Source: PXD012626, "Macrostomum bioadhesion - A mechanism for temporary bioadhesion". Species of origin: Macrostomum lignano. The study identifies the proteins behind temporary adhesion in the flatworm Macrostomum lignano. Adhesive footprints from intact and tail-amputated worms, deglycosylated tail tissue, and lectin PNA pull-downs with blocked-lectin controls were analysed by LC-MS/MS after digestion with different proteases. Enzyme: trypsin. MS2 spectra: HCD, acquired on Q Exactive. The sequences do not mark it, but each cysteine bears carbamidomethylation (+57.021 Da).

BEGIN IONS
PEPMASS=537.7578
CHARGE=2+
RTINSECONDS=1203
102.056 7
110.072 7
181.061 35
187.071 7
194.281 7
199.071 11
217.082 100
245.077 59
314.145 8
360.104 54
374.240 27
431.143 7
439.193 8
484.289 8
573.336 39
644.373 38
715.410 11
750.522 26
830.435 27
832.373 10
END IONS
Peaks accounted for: 374.240 is y3 +NIK; 573.336 is y5 +AQ; 644.373 is y6 +A; 715.410 is y7 +A; 830.435 is y8 +D; 245.077 is b2 +DE; 360.104 is b3 +D; 431.143 is b4 +A; 484.289 is y4-H2O; 217.082 is a2; 187.071 is int(DA); 314.145 is int(AQN); 102.056 is immonium E
Top candidate: DEDAAAQNIK
Assignment confidence: 99%
Modified residues: none
Chemical formula: C43H71N13O19
Monoisotopic mass: 1073.4989 Da
Share of listed intensity explained: 79%
Bond coverage: 5 of 9
Observed mass: 1073.501 Da
Order not shown by the fragments: D1-E2, A6-Q7, N8-K10